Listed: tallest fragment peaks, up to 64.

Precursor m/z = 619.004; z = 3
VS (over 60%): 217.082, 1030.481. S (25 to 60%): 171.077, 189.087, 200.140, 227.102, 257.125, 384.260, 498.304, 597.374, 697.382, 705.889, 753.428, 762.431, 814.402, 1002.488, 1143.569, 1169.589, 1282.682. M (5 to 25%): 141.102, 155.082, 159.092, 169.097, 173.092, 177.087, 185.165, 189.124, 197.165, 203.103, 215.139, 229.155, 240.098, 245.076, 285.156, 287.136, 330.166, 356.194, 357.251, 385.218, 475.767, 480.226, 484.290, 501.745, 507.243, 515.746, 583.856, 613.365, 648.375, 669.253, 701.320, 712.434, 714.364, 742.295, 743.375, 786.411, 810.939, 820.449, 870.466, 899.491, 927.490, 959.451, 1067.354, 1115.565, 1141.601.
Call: TDLDETRQAIVNAAKLP
Confidence in the match: 0.99
Alternative assignments: n/a
Molecular formula: C79H135N23O28; Theoretical neutral mass: 1853.9847 Da; Share of listed intensity explained: 43%; Bonds covered: 10 of 16; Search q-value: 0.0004; Protein: Copine-3 (Cpne3, Q8BT60); Location: 432-448; Species: Mus musculus; Precursor neutral mass: 1853.990 Da; Residues the ladder does not order: T1-D2, D4-Q8, N12-A13
Marked peaks: b9 1030.481; b2 217.082; b10 1143.569; a2 189.087; int. NAA 257.125; int. AAKL 384.260; a9 1002.488; y13-NH3^2+ 697.382; b9^2+ 515.746; y2 229.155; y6 613.365; b8^2+ 480.226; int. VNA 285.156; y7 712.434; b16^2+ 870.466; b8 959.451; int. NAAK 385.218; b13^2+ 714.364; a10 1115.565; int. VNAA 356.194; y3 357.251; b3 330.166

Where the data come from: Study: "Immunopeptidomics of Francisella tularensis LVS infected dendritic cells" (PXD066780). Was there a digestion step? No, the peptides were measured without protease treatment. These spectra were measured on Q Exactive.